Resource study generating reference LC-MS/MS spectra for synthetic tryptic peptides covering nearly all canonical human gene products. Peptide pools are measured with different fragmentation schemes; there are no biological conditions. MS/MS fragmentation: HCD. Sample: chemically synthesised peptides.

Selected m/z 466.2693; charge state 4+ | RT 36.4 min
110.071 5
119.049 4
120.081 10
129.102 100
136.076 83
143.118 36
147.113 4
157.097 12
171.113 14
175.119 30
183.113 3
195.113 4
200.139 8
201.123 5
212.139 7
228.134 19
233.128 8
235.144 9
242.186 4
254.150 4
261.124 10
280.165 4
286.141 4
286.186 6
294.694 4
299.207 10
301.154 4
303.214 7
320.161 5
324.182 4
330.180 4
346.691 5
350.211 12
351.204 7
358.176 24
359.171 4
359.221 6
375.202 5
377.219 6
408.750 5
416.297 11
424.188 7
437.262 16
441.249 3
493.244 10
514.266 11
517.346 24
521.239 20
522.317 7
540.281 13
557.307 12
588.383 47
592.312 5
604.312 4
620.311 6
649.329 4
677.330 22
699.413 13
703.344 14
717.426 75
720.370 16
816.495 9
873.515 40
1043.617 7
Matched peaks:
129.102  internal VG-CO
136.076  Imm-Y
143.118  internal GL-CO
157.097  internal VG
171.113  internal GL
175.119  y1
183.113  b2-NH3
195.113  internal PP
200.139  b2
228.134  internal GLG
233.128  internal PY-CO
242.186  internal LK
261.124  internal PY
280.165  b3-NH3
286.141  internal GVE
286.186  y2-NH3
294.694  y5^2
303.214  y2
320.161  internal YVG
350.211  y6-H2O^2
358.176  internal PPY
377.219  b4-NH3
408.750  y7^2
416.297  y3
424.188  internal PYY
437.262  y8^2
517.346  y4
521.239  internal PPYY
522.317  y10^2
540.281  b5-NH3
557.307  b5
588.383  y5
620.311  internal PPYYV
677.330  internal PPYYVG
699.413  y6-H2O
703.344  b6-NH3
717.426  y6
720.370  b6
816.495  y7
873.515  y8
1043.617  y10
Interpretation: AKPPYYVGLGVEATLKR, probability 0.95
Calculated mass: 1861.0462 Da; Mass error: +1.0 ppm; Share of listed intensity explained: 85%; Neutral mass: 1861.048 Da; Residues whose order the peaks leave open: A1-K2, P3-Y5, G8-L9